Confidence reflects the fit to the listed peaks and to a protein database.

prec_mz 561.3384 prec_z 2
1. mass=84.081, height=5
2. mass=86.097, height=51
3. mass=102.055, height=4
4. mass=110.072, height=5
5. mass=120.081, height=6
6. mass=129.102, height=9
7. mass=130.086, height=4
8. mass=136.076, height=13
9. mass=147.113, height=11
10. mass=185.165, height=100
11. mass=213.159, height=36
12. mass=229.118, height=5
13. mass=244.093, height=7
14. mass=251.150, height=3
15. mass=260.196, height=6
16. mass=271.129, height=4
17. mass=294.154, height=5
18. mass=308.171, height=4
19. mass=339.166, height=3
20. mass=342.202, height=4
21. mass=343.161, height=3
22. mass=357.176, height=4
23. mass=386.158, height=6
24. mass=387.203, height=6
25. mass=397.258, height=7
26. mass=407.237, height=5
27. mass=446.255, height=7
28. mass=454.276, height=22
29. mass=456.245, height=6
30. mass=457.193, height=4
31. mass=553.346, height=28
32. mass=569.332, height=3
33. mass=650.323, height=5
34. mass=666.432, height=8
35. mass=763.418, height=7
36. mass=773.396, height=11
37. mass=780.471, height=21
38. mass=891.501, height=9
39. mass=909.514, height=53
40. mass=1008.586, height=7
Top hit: LVENIVGHLK - very high, 99%
Elemental formula: C51H88N14O14 | Calculated mass: 1120.6604 Da | Error: +1.6 ppm | Matched intensity: 88% | Cleavages seen: 9 of 9 | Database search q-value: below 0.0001 | Source protein: Catalase (A0A7M7QCG1) | Position in protein: 561-570 | Measured neutral mass: 1120.662 Da | Order not fixed by the main ion series: none
Fragment annotation:
| m/z | ion |
|---|---|
| 185.17 | a2 |
| 909.51 | y8 |
| 86.10 | immonium L/I |
| 213.16 | b2 |
| 553.35 | y5 |
| 454.28 | y4 |
| 780.47 | y7 |
| 147.11 | y1 |
| 129.10 | y1-H2O |
| 891.50 | y8-H2O |
| 666.43 | y6 |
| 1008.59 | y9 |
| 446.26 | y8-H2O++ |
| 397.26 | y3 |
| 244.09 | internal-EN |
| 260.20 | y2 |
| 456.25 | b4 |
| 407.24 | internal-IVGH |
| 110.07 | immonium H |
| 229.12 | internal-VE |
| 294.15 | internal-VGH |
| 84.08 | immonium K-NH3 |
| 130.09 | y1-NH3 |
| 357.18 | internal-ENI |
| 342.20 | b3 |
| 308.17 | internal-GHL |
| 102.06 | immonium E |
| 251.15 | internal-HL |
| 569.33 | b5 |
| 343.16 | internal-VEN |
| 339.17 | internal-ENI-H2O |

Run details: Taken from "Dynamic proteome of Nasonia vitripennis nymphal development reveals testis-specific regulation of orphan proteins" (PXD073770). In terms of species, the sample is from Nasonia vitripennis. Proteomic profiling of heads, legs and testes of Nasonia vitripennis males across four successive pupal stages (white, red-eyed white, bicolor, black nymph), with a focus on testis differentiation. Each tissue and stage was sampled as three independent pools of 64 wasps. Protein cleavage by trypsin. The peptides were measured on Q Exactive HF.